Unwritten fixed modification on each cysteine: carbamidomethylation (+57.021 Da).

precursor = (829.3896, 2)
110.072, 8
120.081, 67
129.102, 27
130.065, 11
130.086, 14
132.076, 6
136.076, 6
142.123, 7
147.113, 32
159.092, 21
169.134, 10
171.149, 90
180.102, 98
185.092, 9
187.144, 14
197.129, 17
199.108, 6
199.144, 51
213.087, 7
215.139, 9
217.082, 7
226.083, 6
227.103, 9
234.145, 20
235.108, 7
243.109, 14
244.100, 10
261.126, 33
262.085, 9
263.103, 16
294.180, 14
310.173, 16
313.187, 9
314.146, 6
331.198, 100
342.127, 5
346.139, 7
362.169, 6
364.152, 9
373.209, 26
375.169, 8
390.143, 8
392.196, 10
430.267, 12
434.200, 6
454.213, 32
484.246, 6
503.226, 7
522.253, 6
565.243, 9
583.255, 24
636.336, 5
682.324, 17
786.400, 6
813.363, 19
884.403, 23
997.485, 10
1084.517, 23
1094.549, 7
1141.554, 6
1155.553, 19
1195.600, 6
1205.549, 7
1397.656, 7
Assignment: LM[+15.9949]NQASLAMVECFK
Probability correct: 0.99
Molecular formula: C70H116N18O22S3
Share of listed intensity explained: 37%
Bonds covered: 12 of 13
Organism: Spodoptera frugiperda
Order not shown by the fragments: L1-M2
What each peak is: immonium F at 120.081, b_2 at 261.126, y_3 at 454.213, y_1 at 147.113, y_1-H2O at 129.102, y_4 at 583.255, y_7 at 884.403, y_9 at 1084.517, y_6 at 813.363, y_10 at 1155.553, y_5 at 682.324, b_2-CH4SO at 197.129, y_2 at 294.180, y_1-NH3 at 130.086, y_8 at 997.485, y_4-H2O at 565.243, b_3 at 375.169, int(M[+15.9949]NQ) at 390.143, y_12 at 1397.656, b_4 at 503.226, int(NQA) at 314.146

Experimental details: The study's record names Spodoptera frugiperda and Trichoplusia ni. Sample conditions: strain: Sf21; material: cells; extract: tryptic peptides, high pH reversed-phase prefractionated; method: MaxQuant Andromeda peak list, HCD FTMS. Digested with trypsin. Charge deconvolution was applied to those fragments whose charge was readable.